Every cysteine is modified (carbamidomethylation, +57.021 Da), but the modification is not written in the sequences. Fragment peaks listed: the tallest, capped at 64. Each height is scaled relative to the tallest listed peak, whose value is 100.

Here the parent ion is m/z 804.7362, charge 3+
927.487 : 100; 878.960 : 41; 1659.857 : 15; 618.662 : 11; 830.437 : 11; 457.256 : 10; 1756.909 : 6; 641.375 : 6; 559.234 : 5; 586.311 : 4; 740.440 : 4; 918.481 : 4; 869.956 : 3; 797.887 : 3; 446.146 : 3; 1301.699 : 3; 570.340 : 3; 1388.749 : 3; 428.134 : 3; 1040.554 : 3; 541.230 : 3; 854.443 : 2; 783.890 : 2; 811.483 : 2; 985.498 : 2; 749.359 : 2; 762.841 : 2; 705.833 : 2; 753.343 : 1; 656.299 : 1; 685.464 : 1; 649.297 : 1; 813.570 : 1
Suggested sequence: IGGESDPPPSSSGSGGDDKQIALLK
Confidence in the match: strong
PTMs: none
Molecular formula: C101H166N28O40
Calculated monoisotopic mass: 2411.1816 Da
Explained intensity: 76%
Bond coverage: 7 of 24
Neutral mass: 2411.187 Da
Cleavage: one end was not made by the enzyme
Interpreted peaks: y6 at 685.464 | y7 at 813.570 | y13 at 1301.699 | y14 at 1388.749 | y17 at 1659.857 | y17++ at 830.437 | y18 at 1756.909 | y18++ at 878.960 | y19++ at 927.487 | b6 at 559.234 | b7 at 656.299 | b8 at 753.343 | y18-H2O++ at 869.956 | y19-H2O++ at 918.481 | b6-H2O at 541.230

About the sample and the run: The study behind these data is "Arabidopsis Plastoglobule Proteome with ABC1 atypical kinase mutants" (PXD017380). The sample was prepared from Arabidopsis thaliana. Recorded for this sample: strain: Col-0; time: 2.5 weeks growth; medium: soil, 16 hour photoperiod. The peptides result from digestion with trypsin. Spectra were acquired on Q Exactive.